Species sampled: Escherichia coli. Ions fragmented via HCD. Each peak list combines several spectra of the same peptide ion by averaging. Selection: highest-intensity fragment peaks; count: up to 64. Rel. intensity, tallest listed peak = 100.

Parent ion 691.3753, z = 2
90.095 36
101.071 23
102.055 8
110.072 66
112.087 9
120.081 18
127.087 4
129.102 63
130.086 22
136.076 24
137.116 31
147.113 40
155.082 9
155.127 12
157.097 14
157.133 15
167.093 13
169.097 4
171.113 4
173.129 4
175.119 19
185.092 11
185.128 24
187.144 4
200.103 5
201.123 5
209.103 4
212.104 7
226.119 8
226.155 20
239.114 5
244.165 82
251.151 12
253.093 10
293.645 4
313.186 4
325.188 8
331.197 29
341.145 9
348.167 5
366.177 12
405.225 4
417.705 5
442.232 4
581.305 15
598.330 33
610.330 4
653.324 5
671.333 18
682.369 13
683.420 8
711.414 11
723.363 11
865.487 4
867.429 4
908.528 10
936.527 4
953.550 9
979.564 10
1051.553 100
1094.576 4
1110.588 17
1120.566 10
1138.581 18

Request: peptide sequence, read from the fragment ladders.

The neutral mass is 1380.736 Da for the 2+ precursor at m/z 691.3753.

y series read C-terminus first; origin at water plus a proton (19.018):
y1 147.113: +128.095 = K
y2 244.165: +97.052 = P
y3 331.197: +87.032 = S
y ion 671.333: +340.136 = unidentified residues
Delta (MH+ - last y): 710.41 = unidentified residues

Start at 1.007 (a proton) and follow the b series from the N-terminus:
b2 185.128: +184.121 = possibly A + L/I
b3 313.186: +128.058 = Q
b4 442.232: +129.046 = E
b5 598.330: +156.098 = R
b6 711.414: +113.084 = L/I
b8 865.487: +154.073 = possibly G + P
b9 936.527: +71.040 = A
b10 1051.553: +115.026 = D
b11 1138.581: +87.028 = S
How far from the last b ion to MH+ minus water? 225.15 = possibly K + P

From these steps alone: <184.121>QERL<154.073>ADSPK. Each L may be isoleucine.

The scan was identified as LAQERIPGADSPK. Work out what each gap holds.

Gap 184.121 -> LA (184.121)
Gap 154.073 -> PG (154.074)
The whole peptide comes to 1380.736 Da, against 1380.736 measured.

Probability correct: 99%
What each peak is:
- 1051.553: b_10
- 244.165: y_2
- 129.102: y_1-H2O
- 147.113: y_1
- 598.330: b_5
- 331.197: y_3
- 185.128: b_2
- 101.071: immonium Q
- 130.086: y_1-NH3
- 226.155: y_2-H2O
- 671.333: y_7
- 1138.581: b_11
- 1110.588: a_11
- 581.305: b_5-NH3
- 157.133: a_2
- 157.097: SP-CO internal
- 682.369: p-H2O++
- 185.092: SP internal
- 711.414: b_6
- 908.528: a_9
- 1120.566: b_11-H2O
- 341.145: PGAD internal
- 112.087: immonium R-NH3
- 155.082: PG internal
- 683.420: a_6
- 102.055: immonium E
- 226.119: PGA internal
- 200.103: AQ internal
- 653.324: y_7-H2O
- 127.087: PG-CO internal
- 313.186: b_3
- 442.232: b_4
- 865.487: b_8
- 936.527: b_9